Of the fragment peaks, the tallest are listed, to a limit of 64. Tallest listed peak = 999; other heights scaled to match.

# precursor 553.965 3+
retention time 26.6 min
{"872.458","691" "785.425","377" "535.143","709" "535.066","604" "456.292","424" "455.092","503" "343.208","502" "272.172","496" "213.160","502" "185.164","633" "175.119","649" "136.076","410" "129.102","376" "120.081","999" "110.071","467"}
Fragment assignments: 175.12 [y1 +R], 272.17 [y2 +P], 343.21 [y3 +A], 456.29 [y4 +L], 785.43 [y7 +SNQ], 872.46 [y8 +S], 120.08 [immonium F]
Proposed peptide: QALFSQLSSNQLAPR
Est. probability: 0.90
Competing matches: nothing close
PTMs: none
Molecular formula: C72H118N22O23
Intensity explained: 50%
Neutral mass: 1658.873 Da

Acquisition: Sample details: material: biological traces on historical clothing; extract: SDS-PAGE single band, trypsin digest. The peptides come from proteins digested with trypsin. The instrument in this experiment was Orbitrap Astral.